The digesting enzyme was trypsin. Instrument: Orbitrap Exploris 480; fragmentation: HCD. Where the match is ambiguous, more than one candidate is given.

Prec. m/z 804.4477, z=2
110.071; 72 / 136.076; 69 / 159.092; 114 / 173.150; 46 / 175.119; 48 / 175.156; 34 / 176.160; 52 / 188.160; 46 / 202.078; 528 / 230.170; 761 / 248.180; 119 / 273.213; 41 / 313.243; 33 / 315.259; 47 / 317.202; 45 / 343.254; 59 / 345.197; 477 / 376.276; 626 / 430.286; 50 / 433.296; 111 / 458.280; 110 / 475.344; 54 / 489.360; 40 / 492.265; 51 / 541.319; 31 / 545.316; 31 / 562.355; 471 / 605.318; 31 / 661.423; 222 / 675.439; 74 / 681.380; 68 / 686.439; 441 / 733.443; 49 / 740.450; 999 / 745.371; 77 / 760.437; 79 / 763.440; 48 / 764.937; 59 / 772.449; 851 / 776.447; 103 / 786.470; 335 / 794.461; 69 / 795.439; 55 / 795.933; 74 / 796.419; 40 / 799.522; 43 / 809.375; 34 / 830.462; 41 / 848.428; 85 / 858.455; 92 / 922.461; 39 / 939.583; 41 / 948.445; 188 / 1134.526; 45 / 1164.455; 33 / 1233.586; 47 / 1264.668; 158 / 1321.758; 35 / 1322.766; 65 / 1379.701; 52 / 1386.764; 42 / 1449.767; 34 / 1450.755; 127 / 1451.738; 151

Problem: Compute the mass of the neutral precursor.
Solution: It is 1606.881 Da, since (m/z − 1.00728) × 2 gives that value.

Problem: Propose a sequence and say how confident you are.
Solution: (tmt)-DLM(ox)GM(ox)IPGVGK(tmt) (secure)

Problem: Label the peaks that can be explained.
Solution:
376.276  y1
433.296  y2
686.439  y5
799.522  y6
345.197  b1
458.280  b2
605.318  b3
809.375  b5
922.461  b6
939.583  y8-CH4SO
541.319  b3-CH4SO
745.371  b5-CH4SO
858.455  b6-CH4SO
317.202  a1
430.286  a2
772.449  prec-CH4SO^2
795.439  prec-H2O^2
795.933  prec-NH3^2
230.170  intact tag